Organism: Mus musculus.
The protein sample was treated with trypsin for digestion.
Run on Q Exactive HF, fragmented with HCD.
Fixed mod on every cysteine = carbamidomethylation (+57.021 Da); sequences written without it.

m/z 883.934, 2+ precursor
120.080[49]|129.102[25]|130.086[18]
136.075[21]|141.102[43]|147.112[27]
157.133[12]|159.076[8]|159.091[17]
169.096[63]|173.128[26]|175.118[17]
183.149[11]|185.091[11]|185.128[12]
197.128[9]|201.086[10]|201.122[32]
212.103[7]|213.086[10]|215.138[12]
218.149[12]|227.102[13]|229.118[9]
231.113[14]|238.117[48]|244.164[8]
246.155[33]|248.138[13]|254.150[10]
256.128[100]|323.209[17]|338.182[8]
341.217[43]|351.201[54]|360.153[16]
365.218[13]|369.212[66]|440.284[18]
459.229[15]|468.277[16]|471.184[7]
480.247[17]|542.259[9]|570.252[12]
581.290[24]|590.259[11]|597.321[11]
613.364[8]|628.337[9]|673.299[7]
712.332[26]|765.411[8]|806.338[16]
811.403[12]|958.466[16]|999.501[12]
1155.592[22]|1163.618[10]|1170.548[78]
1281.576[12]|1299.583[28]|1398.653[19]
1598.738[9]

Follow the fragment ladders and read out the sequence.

The precursor, m/z 883.934 with charge state 2+, has neutral mass 1765.853 Da.

y ions in order from the C-terminus, measured from water plus a proton (19.018):
y1 147.112: +128.094 = K
y2 218.149: +71.037 = A
y3 365.218: +147.069 = F
y4 480.247: +115.029 = D
y5 581.290: +101.043 = T
y6 712.332: +131.042 = M
y7 811.403: +99.071 = V
y8 958.466: +147.063 = F
y10 1170.548: +212.082 = possibly D + P (order not shown)
y11 1299.583: +129.035 = E
y12 1398.653: +99.070 = V
Mass difference, last y ion to MH+: 368.21 = a gap that this step does not resolve

b series | from N-terminus | start H+ (1.007):
b2 169.096: +168.089 = possibly A + P (order not shown)
b3 256.128: +87.032 = S
b4 369.212: +113.084 = L/I
b5 468.277: +99.065 = V
b6 597.321: +129.044 = E

These steps get as far as (168.089 Da)SLVE(212.082 Da)FVMTDFAK, leaving the gaps open. Mass does not tell L from I, so L stands for either.

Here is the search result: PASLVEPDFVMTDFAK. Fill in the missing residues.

168.089 Da is PA, whose residues add up to 168.090.
212.082 Da is PD, whose residues add up to 212.080.
The peptide's calculated mass is 1765.860 Da.

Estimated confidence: 99%
Fragment assignments: 256.128 [b(3)], 1170.548 [y(10)], 369.212 [b(4)], 169.096 [b(2)], 351.201 [b(4)-18], 120.080 [immonium F], 238.117 [b(3)-18], 141.102 [a(2)], 341.217 [a(4)], 201.122 [y(2)-17], 1299.583 [y(11)], 147.112 [y(1)], 712.332 [y(6)], 129.102 [y(1)-18], 581.290 [y(5)], 1398.653 [y(12)], 440.284 [a(5)], 130.086 [y(1)-17], 480.247 [y(4)], 360.153 [int PDF], 468.277 [b(5)], 958.466 [y(8)], 231.113 [int VM], 227.102 [int EP], 365.218 [y(3)], 1281.576 [y(11)-18], 218.149 [y(2)], 811.403 [y(7)], 185.091 [int PD-28], 597.321 [b(6)], 590.259 [int PDFVM], 213.086 [int PD], 229.118 [int VE], 159.076 [int AS]